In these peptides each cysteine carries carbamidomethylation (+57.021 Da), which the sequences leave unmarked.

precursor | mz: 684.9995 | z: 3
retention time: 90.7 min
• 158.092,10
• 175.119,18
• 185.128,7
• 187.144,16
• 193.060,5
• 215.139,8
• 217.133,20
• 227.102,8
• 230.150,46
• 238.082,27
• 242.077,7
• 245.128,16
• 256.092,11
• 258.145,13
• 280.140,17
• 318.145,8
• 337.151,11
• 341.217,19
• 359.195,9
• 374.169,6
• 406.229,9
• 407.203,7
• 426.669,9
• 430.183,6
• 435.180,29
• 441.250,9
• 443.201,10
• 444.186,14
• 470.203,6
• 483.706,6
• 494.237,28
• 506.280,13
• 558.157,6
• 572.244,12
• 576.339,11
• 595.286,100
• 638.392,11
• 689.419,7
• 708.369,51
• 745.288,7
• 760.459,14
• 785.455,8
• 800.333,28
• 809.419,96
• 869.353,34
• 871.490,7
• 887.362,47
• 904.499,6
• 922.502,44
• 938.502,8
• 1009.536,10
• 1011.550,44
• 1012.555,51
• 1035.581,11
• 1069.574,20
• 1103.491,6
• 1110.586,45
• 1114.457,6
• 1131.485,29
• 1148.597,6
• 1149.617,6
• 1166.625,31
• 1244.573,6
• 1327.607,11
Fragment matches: 175.119: y1+, 407.203: y3+, 494.237: y4+, 595.286: y5+, 708.369: y6+, 809.419: y7+, 922.502: y8+, 1069.574: y9+, 1166.625: y10+, 280.140: b2+, 443.201: b3+, 572.244: b4+, 800.333: b6+, 887.362: b7+, 444.186: b7++, 1131.485: b9+, 1244.573: b10+, 158.092: y1-NH3+, 904.499: y8-H2O+, 869.353: b7-H2O+, 435.180: b7-H2O++, 483.706: b8-H2O++, 1114.457: b9-NH3+, 1327.607: b11-H2O+, 1103.491: a9+, 187.144: int LT-CO, 215.139: int LT, 217.133: int PF-CO, 245.128: int PF
Likeliest peptide: [Carbamyl]-VHYENNSPFLTITSMTR
Conf.: 0.99
Other contenders: none
Mods: carbamylation on the N-terminus; Molecular formula: C89H137N25O29S; Error: +1.6 ppm; Bonds covered: 13 of 16; Protein: Dolichyl-diphosphooligosaccharide--protein glycosyltransferase subunit 1 (RPN1, P04843); Stretches of unproven order: V1-H2, M15-T16

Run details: The sample is from Homo sapiens. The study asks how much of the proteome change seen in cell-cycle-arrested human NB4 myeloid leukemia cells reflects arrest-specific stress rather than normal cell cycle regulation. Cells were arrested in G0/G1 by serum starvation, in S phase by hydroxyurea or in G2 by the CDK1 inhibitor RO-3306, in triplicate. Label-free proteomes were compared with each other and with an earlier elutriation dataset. Conditions of this sample: strain: NB4; material: cells; medium: RPMI-1640; method: label-free nanoLC-MS/MS, Q Exactive, Top10 HCD. The protein sample was treated with trypsin for digestion. Precursors were fragmented using HCD.